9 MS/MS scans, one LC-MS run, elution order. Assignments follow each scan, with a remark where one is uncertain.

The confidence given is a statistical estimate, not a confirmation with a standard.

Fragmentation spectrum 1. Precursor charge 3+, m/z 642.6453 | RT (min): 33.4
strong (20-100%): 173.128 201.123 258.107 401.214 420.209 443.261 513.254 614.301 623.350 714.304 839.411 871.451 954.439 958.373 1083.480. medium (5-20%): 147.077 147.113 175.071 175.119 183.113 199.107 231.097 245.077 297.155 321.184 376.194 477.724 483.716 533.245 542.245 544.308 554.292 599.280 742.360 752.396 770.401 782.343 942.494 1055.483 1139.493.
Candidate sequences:
- SSTPSHGQTTATEPTPAQK (99%)
Fragment ions: a2 (147.077), y1 (147.113), b2 (175.071), b3-18 (258.107), int(PAQ) (297.155), y6^2 (321.184), y4 (443.261), b10-18^2 (483.716), y5 (544.308), y6-18 (623.350), y7-18 (752.396), y7 (770.401), b8 (782.343), y8 (871.451), y9 (942.494), b11 (1055.483), b12-17 (1139.493)

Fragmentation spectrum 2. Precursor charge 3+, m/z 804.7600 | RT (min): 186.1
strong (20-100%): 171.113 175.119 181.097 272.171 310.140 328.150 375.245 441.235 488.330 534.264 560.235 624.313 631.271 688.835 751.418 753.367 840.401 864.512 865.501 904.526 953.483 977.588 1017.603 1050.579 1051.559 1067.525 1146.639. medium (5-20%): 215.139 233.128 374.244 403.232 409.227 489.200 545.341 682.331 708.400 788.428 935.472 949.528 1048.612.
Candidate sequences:
- PGFATHAASINPTELVPYGLSLR picked at isotope +1 (90%)
Fragment ions: int(GL) (171.113), y1 (175.119), int(PTE-18) (310.140), int(PTE) (328.150), y7^2 (403.232), int(PTEL) (441.235), b11^2 (534.264), y5 (545.341), b13-18^2 (624.313), b7 (682.331), b14-18^2 (688.835), y6 (708.400), b8 (753.367), y7-17 (788.428), b9 (840.401), y8 (904.526), b10-18 (935.472), b10 (953.483), y9 (1017.603), b11 (1067.525), y10 (1146.639)

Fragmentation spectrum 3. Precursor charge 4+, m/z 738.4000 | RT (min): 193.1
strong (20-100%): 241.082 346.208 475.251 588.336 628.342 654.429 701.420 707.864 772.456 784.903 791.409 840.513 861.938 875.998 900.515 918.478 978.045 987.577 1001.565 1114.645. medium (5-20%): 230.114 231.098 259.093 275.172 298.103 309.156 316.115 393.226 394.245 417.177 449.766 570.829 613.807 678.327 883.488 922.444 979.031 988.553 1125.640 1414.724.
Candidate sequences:
- PSRPPHLLLEC(cam)NPGPGILTQALLEAGAK picked at isotope +1 (90%)
Fragment ions: int(TQ) (230.114), y3 (275.172), int(PGPG) (309.156), y4 (346.208), b7^2 (393.226), b8^2 (449.766), y5 (475.251), b10^2 (570.829), y6 (588.336), y7 (701.420), b12^2 (707.864), y8 (772.456), b14^2 (784.903), b16^2 (861.938), y9-17 (883.488), y9 (900.515), b17^2 (918.478), y10 (1001.565), y11 (1114.645), b12 (1414.724)

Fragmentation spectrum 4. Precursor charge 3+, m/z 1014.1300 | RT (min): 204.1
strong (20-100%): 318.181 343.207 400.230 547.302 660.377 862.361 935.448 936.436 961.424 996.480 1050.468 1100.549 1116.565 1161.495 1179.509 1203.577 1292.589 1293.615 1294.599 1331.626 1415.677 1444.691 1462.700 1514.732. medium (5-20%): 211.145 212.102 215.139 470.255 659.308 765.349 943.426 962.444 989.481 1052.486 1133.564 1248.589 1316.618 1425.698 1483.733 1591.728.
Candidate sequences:
- ASSDLC(cam)DLVSNQSAEGLLEDC(cam)DLFGPAR picked at isotope +1 (85%)
Fragment ions: int(LFG) (318.181), y3 (343.207), y4 (400.230), y5 (547.302), y6 (660.377), b8 (862.361), y8 (935.448), b9-18 (943.426), b9 (961.424), y9 (1050.468), y10-18 (1161.495), y10 (1179.509), y22^2 (1203.577), y11 (1292.589), y24-17^2 (1331.626), y13-18 (1444.691), y13 (1462.700), y14 (1591.728)

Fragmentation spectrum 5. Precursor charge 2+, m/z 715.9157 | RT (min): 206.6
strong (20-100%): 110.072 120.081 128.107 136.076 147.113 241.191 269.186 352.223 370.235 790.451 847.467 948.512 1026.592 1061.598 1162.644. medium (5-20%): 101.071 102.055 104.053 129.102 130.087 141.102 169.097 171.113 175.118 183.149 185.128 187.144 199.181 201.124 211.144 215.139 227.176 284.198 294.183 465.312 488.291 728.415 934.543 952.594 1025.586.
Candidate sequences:
- (ac)-IITLTGPTNAIFK (99%)
Fragment ions: imm F (120.081), a1 (128.107), y1-18 (129.102), y1-17 (130.087), y1 (147.113), int(AI) (185.128), int(IT-28) (187.144), int(IT) (215.139), a2 (241.191), b2 (269.186), y2 (294.183), b3-18 (352.223), b3 (370.235), b4-18 (465.312), y7 (790.451), y8 (847.467), y9 (948.512), y10 (1061.598), y11 (1162.644)

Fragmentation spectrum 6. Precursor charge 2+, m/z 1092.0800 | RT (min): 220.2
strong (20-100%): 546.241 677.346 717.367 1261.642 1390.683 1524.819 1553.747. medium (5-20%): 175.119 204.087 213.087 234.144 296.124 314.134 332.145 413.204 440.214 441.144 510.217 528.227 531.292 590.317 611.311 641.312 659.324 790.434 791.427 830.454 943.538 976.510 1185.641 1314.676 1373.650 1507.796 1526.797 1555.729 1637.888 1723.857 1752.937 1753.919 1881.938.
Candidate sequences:
- (ac)-TSTVDLPIENQLLWQIDR (99%)
Fragment ions: y1 (175.119), b2-18 (213.087), b3-18 (314.134), b3 (332.145), b4-18 (413.204), b5-18 (528.227), y4 (531.292), b5 (546.241), b6-18 (641.312), b6 (659.324), y5 (717.367), y6 (830.454), y7 (943.538), y9 (1185.641), y10 (1314.676), y12-17 (1507.796), y12 (1524.819), y13 (1637.888), y14 (1752.937)

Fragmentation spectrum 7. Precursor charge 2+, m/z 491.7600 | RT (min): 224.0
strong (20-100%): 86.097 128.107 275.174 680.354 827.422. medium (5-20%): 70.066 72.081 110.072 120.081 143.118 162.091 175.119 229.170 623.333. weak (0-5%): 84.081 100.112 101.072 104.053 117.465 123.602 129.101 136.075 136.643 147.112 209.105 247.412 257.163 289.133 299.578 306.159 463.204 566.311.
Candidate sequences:
- (ac)-IFGGFLMR (99%)
Fragment ions: imm L/I (86.097), imm M (104.053), imm F (120.081), a1 (128.107), y1 (175.119), a2 (275.174), y2-17 (289.133), y2 (306.159), y4 (566.311), y5 (623.333), y6 (680.354), y7 (827.422)

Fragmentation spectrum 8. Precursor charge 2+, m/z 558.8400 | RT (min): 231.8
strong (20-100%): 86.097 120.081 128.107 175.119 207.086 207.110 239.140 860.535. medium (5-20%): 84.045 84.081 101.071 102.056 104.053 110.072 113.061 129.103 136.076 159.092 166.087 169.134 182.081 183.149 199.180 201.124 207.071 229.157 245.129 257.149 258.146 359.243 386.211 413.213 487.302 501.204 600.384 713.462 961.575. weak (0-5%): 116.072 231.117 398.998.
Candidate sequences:
- (ac)-ITFLLQAIR (99%)
Fragment ions: imm Q-17 (84.045), imm L/I (86.097), imm Q (101.071), imm F (120.081), a1 (128.107), y1 (175.119), a2 (229.157), b2-18 (239.140), b2 (257.149), y3 (359.243), b3-18 (386.211), y4 (487.302), y5 (600.384), y6 (713.462), y7 (860.535), y8 (961.575)

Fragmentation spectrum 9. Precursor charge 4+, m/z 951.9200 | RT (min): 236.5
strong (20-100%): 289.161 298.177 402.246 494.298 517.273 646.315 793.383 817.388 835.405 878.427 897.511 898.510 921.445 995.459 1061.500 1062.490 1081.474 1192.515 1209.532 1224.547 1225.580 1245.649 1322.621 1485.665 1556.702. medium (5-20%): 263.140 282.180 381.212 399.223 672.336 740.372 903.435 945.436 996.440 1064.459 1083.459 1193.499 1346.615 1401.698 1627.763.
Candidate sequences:
- SPLTIC(cam)YPEYTGSN(deam)TYEEAAAYIQC(cam)QFEDLNR (75%)
- SPLTIC(cam)YPEYTGSNTYEEAAAYIQC(cam)QFEDLNR picked at isotope +1 (25%)
A deamidated peptide is hard to tell from a heavier isotope of the unmodified one.
Fragment ions, assuming the first: y2 (289.161), b3 (298.177), b4-18 (381.212), b4 (399.223), y3 (402.246), b5-18 (494.298), y4 (517.273), y5 (646.315), b6 (672.336), y6 (793.383), b7-18 (817.388), b7 (835.405), y7-18 (903.435), y7 (921.445), b9 (1061.500), y8-17 (1064.459), y8 (1081.474), y9-17 (1192.515), y9 (1209.532), b10 (1224.547), y10 (1322.621), y11 (1485.665), y12 (1556.702), y13 (1627.763)

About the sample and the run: Organism of origin: Homo sapiens. Experimental condition: strain: OVISE; material: cultured cells; genotype: ARID1A mutant with tet-inducible wild-type ARID1A; treatment: vehicle (DMSO); time: 96 h; medium: RPMI 1640 with 10% fetal calf serum. Protein digestion was performed with trypsin. The fragmentation method was HCD.